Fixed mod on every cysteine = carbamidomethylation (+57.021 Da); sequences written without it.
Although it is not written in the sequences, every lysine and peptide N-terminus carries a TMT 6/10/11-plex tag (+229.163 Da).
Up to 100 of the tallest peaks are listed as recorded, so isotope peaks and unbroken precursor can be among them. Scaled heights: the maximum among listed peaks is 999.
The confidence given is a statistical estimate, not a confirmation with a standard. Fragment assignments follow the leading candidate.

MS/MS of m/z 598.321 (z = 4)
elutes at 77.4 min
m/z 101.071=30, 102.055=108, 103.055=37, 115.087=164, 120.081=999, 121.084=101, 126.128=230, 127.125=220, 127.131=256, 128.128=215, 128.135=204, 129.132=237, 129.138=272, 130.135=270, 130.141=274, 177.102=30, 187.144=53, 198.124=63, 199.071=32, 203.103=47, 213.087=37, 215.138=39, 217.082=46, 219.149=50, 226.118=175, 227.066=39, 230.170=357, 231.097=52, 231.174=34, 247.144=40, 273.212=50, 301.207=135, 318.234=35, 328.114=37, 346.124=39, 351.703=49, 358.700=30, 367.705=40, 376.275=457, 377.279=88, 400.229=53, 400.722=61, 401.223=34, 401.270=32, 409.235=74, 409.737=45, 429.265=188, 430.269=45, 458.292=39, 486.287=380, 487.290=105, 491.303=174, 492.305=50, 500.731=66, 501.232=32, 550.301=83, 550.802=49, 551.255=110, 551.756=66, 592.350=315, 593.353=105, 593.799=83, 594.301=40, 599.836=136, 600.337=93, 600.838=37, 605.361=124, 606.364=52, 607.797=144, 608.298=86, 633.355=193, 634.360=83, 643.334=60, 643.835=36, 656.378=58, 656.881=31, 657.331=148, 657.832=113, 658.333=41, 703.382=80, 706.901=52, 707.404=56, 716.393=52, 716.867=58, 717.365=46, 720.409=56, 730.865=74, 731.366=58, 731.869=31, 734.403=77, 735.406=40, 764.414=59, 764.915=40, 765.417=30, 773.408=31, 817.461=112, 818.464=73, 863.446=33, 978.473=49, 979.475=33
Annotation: -
Assignment: none found
Precursor neutral mass: 2389.255 Da

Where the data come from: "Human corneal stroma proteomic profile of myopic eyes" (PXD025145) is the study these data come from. Sampled organism(s): Homo sapiens. The sample: run type: fraction series; material: corneal stroma tissue (surgical lenticule); clinical group: myopia; tmt channels: low myopia (3 pools) and high myopia (3 pools); fraction: fraction 8. The peptides come from proteins digested with trypsin. The instrument was Q Exactive, and the fragmentation method was HCD.